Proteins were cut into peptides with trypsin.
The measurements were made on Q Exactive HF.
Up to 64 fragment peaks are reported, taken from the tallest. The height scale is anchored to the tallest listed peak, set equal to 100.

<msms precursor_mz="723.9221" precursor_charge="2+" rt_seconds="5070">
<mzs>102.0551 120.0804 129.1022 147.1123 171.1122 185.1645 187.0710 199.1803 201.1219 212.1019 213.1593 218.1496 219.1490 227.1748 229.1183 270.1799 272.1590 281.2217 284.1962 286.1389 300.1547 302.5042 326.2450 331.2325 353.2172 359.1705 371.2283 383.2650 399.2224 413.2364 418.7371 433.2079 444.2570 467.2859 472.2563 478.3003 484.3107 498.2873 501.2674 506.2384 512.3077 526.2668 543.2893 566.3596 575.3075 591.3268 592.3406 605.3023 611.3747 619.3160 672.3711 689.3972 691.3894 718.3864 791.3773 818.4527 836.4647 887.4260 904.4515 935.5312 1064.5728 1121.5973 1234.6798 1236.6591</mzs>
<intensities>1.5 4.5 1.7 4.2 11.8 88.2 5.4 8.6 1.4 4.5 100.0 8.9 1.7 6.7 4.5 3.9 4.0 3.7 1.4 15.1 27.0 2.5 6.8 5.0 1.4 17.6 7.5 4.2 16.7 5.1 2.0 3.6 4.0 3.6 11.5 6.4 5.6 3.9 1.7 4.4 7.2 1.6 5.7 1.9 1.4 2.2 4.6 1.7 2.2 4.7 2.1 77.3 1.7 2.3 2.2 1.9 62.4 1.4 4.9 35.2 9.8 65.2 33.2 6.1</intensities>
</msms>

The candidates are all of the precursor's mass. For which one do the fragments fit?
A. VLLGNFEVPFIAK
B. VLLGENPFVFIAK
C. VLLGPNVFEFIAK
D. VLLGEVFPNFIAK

D
Matches among the b and y ions: 10 for A, 12 for B, 10 for C and 17 for D.

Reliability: confident
Peak assignments: y1 (147.1123), y2 (218.1496), y3 (331.2325), y4 (478.3003), y5 (592.3406), y6 (689.3972), y7 (836.4647), y7^2 (418.7371), y8 (935.5312), y9 (1064.5728), y10 (1121.5973), y11 (1234.6798), b2 (213.1593), b3 (326.2450), b4 (383.2650), b5 (512.3077), b6 (611.3747), y1-H2O (129.1022), y2-NH3 (201.1219), y6-NH3 (672.3711), a2 (185.1645), a5 (484.3107), LG internal (171.1122), GE internal (187.0710), LL-CO internal (199.1803), PN internal (212.1019), LL internal (227.1748), EV internal (229.1183), LLG internal (284.1962), GEV internal (286.1389), LGE internal (300.1547), FPN internal (359.1705), LGEV internal (399.2224), LLGE internal (413.2364), GEVF internal (433.2079), PNFI internal (472.2563), FPNF internal (506.2384), PNFIA internal (543.2893), immonium E (102.0551), immonium F (120.0804)